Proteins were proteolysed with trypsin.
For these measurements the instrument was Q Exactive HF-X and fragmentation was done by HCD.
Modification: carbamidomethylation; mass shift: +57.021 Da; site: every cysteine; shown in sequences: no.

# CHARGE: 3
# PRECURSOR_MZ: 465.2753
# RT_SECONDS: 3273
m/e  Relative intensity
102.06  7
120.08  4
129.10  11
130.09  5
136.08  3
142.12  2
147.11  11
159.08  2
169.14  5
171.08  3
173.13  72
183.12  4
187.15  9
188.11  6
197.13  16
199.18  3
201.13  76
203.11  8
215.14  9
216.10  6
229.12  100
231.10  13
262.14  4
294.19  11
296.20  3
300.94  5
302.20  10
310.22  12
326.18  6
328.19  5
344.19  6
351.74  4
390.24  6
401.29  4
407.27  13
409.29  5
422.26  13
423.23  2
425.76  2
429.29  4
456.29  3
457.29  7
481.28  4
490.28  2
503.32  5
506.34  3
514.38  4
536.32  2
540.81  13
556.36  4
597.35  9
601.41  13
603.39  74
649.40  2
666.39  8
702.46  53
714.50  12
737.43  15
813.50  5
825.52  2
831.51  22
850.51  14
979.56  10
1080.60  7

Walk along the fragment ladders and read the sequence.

For the precursor at m/z 465.2753 in charge state 3+, the neutral mass is 1392.804 Da.

Stepping through the y ions from the C-terminus, beginning from water plus a proton (19.018):
y1 147.11: +128.09 = K
y2 262.14: +115.03 = D
y3 390.24: +128.10 = K
y4 503.32: +113.08 = L/I
y5 666.39: +163.07 = Y
y6 737.43: +71.04 = A
y7 850.51: +113.08 = L/I
y8 979.56: +129.05 = E
y9 1080.60: +101.04 = T
Interval from the last y ion to the full peptide (MH+): 313.21 = unidentified residues

These singly charged ions give only part of the sequence: <gap 313.21>TELAYLKDK. Leu and Ile weigh the same, so both are written L.

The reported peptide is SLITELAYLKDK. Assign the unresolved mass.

313.21 = SLI (calculated 313.200)
Total: 1392.786 Da calculated, 1392.804 Da from the precursor.

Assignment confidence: 0.99
Peak labels: {"102.06": "imm E", "129.10": "y1-H2O+", "130.09": "y1-NH3+", "136.08": "imm Y", "147.11": "y1+", "173.13": "a2+", "183.12": "b2-H2O+", "201.13": "b2+", "262.14": "y2+", "296.20": "b3-H2O+", "326.18": "internal-ITE-H2O", "344.19": "internal-ITE", "390.24": "y3+", "425.76": "y7++", "481.28": "y8-H2O++", "490.28": "y8++", "503.32": "y4+", "540.81": "y9++", "597.35": "y10++", "666.39": "y5+", "737.43": "y6+", "850.51": "y7+", "979.56": "y8+", "1080.60": "y9+"}
Looks chimeric with: VEVPVLFK (2+), giving b2+ 229.12, y2+ 294.19, b3+ 328.19, y3+ 407.27, y4+ 506.34, y5+ 603.39, y6+ 702.46, y7+ 831.51